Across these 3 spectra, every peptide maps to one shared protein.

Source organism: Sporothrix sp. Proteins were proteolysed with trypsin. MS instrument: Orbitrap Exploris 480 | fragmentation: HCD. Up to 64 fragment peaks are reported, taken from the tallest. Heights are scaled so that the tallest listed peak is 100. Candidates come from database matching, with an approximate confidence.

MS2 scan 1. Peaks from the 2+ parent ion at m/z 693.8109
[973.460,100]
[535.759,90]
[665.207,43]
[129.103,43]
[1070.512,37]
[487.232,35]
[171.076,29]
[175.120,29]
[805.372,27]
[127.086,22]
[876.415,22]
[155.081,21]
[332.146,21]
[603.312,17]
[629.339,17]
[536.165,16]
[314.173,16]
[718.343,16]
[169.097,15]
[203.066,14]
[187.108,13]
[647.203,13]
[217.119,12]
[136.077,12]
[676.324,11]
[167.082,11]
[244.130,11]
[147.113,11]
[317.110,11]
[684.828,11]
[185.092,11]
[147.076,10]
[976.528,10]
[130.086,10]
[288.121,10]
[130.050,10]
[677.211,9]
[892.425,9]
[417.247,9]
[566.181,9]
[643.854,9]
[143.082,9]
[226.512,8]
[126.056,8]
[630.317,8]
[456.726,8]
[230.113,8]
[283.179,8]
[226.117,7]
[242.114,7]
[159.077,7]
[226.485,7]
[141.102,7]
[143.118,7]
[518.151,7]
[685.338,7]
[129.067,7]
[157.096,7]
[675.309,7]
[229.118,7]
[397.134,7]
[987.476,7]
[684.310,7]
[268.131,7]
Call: SDNPPASDADLER - very high
Labelled peaks: 973.460 (y9) | 535.759 (y10²⁺) | 1070.512 (y10) | 487.232 (y9²⁺) | 175.120 (y1) | 805.372 (y7) | 876.415 (y8) | 603.312 (y5) | 718.343 (y6) | 169.097 (internal-PA) | 203.066 (b2) | 317.110 (b3) | 417.247 (y3) | 159.077 (internal-AS) | 141.102 (internal-PA-CO) | 229.118 (internal-DL) | 397.134 (b4-NH3)

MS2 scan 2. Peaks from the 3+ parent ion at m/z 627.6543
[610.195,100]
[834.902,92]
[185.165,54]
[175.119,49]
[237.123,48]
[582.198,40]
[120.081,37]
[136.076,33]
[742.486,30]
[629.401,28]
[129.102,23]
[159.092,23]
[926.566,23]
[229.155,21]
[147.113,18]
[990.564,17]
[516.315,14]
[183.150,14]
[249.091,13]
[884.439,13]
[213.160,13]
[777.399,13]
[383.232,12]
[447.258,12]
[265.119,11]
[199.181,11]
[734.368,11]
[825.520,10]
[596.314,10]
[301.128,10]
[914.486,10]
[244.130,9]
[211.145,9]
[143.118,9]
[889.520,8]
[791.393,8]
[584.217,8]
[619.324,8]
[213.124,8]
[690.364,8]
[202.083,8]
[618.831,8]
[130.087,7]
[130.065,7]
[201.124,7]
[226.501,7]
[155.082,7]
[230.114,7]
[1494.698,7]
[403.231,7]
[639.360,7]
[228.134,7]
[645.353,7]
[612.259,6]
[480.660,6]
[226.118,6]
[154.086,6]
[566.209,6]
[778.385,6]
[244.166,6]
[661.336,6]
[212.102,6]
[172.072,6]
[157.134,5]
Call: LVSNFEQFRDEIIDR - very high
Labelled peaks: 834.902 (y13²⁺) | 185.165 (a2) | 175.119 (y1) | 120.081 (F immonium) | 516.315 (y4) | 884.439 (y14²⁺) | 213.160 (b2) | 734.368 (y11²⁺) | 596.314 (y9²⁺) | 791.393 (y12²⁺) | 403.231 (y3) | 645.353 (y5)

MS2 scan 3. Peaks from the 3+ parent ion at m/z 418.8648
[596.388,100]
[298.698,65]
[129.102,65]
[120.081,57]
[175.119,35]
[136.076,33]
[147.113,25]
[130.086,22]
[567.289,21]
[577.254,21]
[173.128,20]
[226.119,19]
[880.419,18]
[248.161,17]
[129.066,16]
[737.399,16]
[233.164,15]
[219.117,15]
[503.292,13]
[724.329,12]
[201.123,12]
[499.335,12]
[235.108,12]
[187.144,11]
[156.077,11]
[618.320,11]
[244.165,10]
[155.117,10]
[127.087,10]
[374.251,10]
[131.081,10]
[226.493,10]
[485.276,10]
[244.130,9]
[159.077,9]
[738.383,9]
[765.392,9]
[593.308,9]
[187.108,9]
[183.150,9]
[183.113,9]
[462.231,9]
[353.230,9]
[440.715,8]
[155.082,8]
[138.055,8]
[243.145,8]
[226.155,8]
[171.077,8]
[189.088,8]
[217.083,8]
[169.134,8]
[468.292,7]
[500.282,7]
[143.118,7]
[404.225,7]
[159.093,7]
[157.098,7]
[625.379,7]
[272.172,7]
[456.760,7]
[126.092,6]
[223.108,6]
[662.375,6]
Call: GAM[Oxidation]VDFDEARK - very high
Labelled peaks: 129.102 (y1-H2O) | 120.081 (F immonium) | 147.113 (y1) | 130.086 (y1-NH3) | 880.419 (y7) | 129.066 (b2) | 503.292 (y4) | 618.320 (y5) | 374.251 (y3) | 765.392 (y6) | 440.715 (y7²⁺) | 243.145 (y4-H2O²⁺)

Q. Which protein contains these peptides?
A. Eukaryotic translation initiation factor 3 subunit A (TIF32, A0ABP0BNK2, Sporothrix eucalyptigena).

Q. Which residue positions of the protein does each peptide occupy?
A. SDNPPASDADLER (331-343), GAMVDFDEARK (365-375), LVSNFEQFRDEIIDR (787-801).

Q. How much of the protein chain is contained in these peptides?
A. The peptides cover 39 of the 1085 residues, i.e. 4%.